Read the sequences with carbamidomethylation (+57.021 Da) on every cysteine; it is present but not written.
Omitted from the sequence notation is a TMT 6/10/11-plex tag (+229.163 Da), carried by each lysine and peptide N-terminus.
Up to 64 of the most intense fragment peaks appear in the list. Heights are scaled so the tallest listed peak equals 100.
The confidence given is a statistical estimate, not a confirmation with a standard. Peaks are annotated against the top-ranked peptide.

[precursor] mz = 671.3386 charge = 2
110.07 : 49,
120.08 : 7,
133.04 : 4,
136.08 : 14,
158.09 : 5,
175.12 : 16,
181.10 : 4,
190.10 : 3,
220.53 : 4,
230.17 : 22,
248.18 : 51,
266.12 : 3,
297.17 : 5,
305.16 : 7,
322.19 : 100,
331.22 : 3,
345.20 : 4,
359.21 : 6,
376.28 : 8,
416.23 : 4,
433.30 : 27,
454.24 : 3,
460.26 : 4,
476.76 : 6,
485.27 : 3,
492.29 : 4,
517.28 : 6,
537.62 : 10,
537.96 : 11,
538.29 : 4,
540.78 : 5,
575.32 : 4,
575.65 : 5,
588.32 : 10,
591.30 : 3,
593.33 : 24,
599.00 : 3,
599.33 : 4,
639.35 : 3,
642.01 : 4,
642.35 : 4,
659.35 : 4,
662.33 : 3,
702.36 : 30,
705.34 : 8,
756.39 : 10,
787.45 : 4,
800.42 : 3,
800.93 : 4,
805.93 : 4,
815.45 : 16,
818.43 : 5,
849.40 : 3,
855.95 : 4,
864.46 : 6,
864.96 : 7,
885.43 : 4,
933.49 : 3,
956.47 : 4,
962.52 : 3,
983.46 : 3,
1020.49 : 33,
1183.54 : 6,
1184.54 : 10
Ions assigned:
| m/z | ion |
|---|---|
| 322.19 | y2 |
| 1020.49 | b7 |
| 230.17 | intact tag |
| 175.12 | y1 |
| 705.34 | b4 |
| 120.08 | imm F |
| 305.16 | y2-NH3 |
| 359.21 | b1 |
| 818.43 | b5 |
| 158.09 | y1-NH3 |
| 460.26 | b2 |
| 591.30 | b3 |
| 331.22 | a1 |
| 800.42 | b5-H2O |
| 662.33 | precursor-H2O 2+ |
| 983.46 | y8 |
Top candidate: ETMNISDFR
ID confidence: almost certain, 99%
Not ruled out: none close
Modifications: only the fixed ones; Elemental formula: C54[13C]4H93N14[15N]O19S; Calculated monoisotopic mass: 1340.6597 Da; Error: +2.2 ppm; Intensity explained: 35%; Source protein: Cysteine rich repeat-containing protein (DQK91_09255, A0A6P1ZHM9); Species: Oceanidesulfovibrio marinus; Measured neutral mass: 1340.663 Da

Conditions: The sample is from Oceanidesulfovibrio marinus. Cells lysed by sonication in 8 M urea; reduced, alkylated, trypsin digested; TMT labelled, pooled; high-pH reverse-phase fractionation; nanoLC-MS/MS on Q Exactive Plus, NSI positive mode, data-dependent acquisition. Recorded for this sample: run type: fraction series; strain: CS1; material: cells. The proteins were cleaved with trypsin. Recorded with HCD fragmentation (instrument: Q Exactive Plus).